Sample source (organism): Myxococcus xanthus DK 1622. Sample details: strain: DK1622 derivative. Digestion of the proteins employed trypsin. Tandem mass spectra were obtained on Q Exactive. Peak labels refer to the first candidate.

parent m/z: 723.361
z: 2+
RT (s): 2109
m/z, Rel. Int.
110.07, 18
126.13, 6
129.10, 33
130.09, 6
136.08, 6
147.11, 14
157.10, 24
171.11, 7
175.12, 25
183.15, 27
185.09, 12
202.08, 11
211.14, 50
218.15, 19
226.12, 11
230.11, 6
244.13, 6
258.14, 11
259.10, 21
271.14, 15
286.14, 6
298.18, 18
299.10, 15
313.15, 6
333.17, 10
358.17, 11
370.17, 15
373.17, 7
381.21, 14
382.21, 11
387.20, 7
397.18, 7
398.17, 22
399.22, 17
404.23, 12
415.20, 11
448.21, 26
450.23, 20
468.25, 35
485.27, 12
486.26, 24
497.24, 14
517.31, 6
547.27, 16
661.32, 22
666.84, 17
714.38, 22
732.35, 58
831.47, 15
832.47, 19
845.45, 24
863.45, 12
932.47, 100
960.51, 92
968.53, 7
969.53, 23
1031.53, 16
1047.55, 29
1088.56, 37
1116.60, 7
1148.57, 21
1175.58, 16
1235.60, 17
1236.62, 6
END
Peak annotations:
| m/z | ion |
|---|---|
| 129.10 | a2 |
| 130.09 | y1-NH3 |
| 147.11 | y1 |
| 157.10 | b2 |
| 202.08 | int. NS |
| 218.15 | y2 |
| 226.12 | int. SGV-H2O |
| 244.13 | int. SGV |
| 259.10 | int. GNS |
| 271.14 | b3 |
| 333.17 | y3 |
| 358.17 | b4 |
| 387.20 | a5 |
| 397.18 | b5-H2O |
| 398.17 | b5-NH3 |
| 415.20 | b5 |
| 448.21 | y4 |
| 497.24 | b6-NH3 |
| 547.27 | y5 |
| 661.32 | y6 |
| 714.38 | b8 |
| 732.35 | y7 |
| 845.45 | y8 |
| 932.47 | y9 |
| 1031.53 | y10 |
| 1088.56 | y11 |
| 1175.58 | y12 |
Interpretation: VGNSGVSIANVDDAK
Chance of being right: 0.90
Bond coverage: 13 of 14; Protein: Fused isobutyryl-CoA mutase (icmF, Q1DA41); Organism: Myxococcus xanthus; Neutral mass: 1444.707 Da